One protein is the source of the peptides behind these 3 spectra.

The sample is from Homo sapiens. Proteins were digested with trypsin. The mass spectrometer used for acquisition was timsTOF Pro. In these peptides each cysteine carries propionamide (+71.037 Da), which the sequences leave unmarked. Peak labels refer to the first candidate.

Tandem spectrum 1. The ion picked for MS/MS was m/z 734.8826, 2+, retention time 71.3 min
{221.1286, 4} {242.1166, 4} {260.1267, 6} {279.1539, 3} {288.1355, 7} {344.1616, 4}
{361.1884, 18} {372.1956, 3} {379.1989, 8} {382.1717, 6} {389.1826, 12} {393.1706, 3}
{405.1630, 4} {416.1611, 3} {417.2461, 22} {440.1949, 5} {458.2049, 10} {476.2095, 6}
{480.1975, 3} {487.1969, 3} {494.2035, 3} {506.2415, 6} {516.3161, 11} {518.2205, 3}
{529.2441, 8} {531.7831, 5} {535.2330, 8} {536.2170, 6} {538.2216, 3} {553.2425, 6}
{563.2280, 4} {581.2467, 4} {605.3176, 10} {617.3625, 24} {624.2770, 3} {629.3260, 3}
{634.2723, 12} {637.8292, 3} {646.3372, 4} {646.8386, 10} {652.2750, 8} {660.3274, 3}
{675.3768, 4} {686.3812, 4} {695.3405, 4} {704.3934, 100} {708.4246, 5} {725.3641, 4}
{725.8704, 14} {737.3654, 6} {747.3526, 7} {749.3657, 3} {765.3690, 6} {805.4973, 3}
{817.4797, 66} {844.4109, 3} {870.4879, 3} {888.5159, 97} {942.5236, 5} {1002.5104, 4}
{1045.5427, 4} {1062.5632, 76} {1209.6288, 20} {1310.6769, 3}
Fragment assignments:
417.25 y3 +LER
516.32 y4 +V
617.36 y5 +T
704.39 y6 +S
817.48 y7 +L
888.52 y8 +A
1062.56 y9 +C
531.78 y9++
1209.63 y10 +F
605.32 y10++
1310.68 y11 +T
260.13 b3 +TGT
581.25 b5 +FC
652.28 b6 +A
765.37 b7 +L
686.38 y6-H2O
1045.54 y9-NH3
646.84 y11-H2O++
242.12 b3-H2O
389.18 b4-H2O
563.23 b5-H2O
634.27 b6-H2O
747.35 b7-H2O
553.24 a5
737.37 a7
725.87 prec-H2O++
494.20 internal TFCA
506.24 internal FCAL
Sequences that fit:
1. TGTFCALSTVLER: very high, 99%

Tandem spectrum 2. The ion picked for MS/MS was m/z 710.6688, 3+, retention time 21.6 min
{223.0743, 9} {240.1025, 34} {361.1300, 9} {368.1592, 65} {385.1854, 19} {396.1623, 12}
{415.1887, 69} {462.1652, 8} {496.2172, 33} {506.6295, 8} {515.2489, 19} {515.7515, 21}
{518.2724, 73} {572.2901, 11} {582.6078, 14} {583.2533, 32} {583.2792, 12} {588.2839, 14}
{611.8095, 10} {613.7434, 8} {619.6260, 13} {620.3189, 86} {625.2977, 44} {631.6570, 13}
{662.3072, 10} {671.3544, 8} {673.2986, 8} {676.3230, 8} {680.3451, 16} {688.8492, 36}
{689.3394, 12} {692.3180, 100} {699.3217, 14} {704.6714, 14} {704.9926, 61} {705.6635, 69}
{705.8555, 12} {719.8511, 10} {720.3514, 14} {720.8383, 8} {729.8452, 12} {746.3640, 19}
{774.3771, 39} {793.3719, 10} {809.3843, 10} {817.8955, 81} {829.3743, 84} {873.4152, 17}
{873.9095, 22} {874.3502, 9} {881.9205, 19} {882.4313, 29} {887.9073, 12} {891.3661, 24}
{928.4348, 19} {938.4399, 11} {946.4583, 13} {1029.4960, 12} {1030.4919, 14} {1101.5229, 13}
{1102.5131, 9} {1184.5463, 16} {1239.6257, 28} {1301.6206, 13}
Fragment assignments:
518.27 y6
692.32 y7 +C
829.37 y8 +H
415.19 y8++
928.43 y9 +V
1029.50 y10 +T
515.25 y10++
1239.63 y12 +PI
620.32 y12++
688.85 y13++ +H
774.38 y15++ +GN
817.90 y16++ +S
881.92 y17++ +Q
588.28 y17+++
240.10 b2 +[Gln->pyro-Glu]-QQ
368.16 b3 +Q
496.22 b4 +Q
583.25 b5 +S
891.37 b8 +GNH
1101.52 b10 +PI
1301.62 b12 +TV
719.85 b13++ +H
611.81 y12-NH3++
680.35 y13-NH3++
809.38 y16-NH3++
873.42 y17-NH3++
223.07 b2-NH3
874.35 b8-NH3
1184.55 b11-H2O
704.67 prec-H2O+++
704.99 prec-NH3+++
385.19 internal QQQ
396.16 internal SGNH
515.75 y10++ M+1
720.35 b13++ M+1
873.91 y17-NH3++ M+1
1030.49 y10 M+1
Sequences that fit:
1. [Gln->pyro-Glu]-QQQQSGNHPITVHCSAGAGR: very high, 99%

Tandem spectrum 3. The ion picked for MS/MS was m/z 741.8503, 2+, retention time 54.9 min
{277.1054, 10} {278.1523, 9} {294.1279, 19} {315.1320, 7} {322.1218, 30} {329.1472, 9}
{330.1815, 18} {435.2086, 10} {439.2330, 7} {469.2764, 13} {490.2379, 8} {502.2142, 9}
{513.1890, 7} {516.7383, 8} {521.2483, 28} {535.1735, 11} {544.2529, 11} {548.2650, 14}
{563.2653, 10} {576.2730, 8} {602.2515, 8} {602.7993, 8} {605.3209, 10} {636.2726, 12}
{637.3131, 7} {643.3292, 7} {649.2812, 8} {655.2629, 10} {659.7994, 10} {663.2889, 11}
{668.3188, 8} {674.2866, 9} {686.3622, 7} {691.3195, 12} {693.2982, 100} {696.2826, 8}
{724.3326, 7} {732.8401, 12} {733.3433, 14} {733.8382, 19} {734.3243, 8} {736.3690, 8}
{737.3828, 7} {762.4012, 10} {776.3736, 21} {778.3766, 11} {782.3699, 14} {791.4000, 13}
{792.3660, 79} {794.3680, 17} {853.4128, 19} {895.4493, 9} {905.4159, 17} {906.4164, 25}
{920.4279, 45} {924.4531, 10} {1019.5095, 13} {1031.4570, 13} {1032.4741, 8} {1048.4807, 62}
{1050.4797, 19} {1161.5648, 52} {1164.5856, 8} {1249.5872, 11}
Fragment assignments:
521.25 y4
636.27 y5 +D
693.30 y6 +G
792.37 y7 +V
920.43 y8 +Q
1048.48 y9 +Q
1161.56 y10 +I
668.32 y11++ +C
322.12 b2 +FC
435.21 b3 +I
563.27 b4 +Q
691.32 b5 +Q
1031.46 y9-NH3
659.80 y11-NH3++
674.29 b5-NH3
294.13 a2
732.84 prec-H2O++
469.28 internal IQQV
544.25 internal CIQQ
733.34 prec-H2O++ M+1
733.84 prec-H2O++ M+2
Sequences that fit:
1. FCIQQVGDMTNR: very high, 99%
Probable second peptide in the scan: TMTELEIDMNQR (2+), giving b5 576.27, y5 663.29, y6 776.37, y7 905.42

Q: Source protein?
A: Receptor-type tyrosine-protein phosphatase alpha (PTPRA, P18433).

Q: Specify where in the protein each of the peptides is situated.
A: FCIQQVGDMTNR (383-394), QQQQSGNHPITVHCSAGAGR (719-738), TGTFCALSTVLER (739-751).

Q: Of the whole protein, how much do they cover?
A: They cover 45 of 802 residues (6%).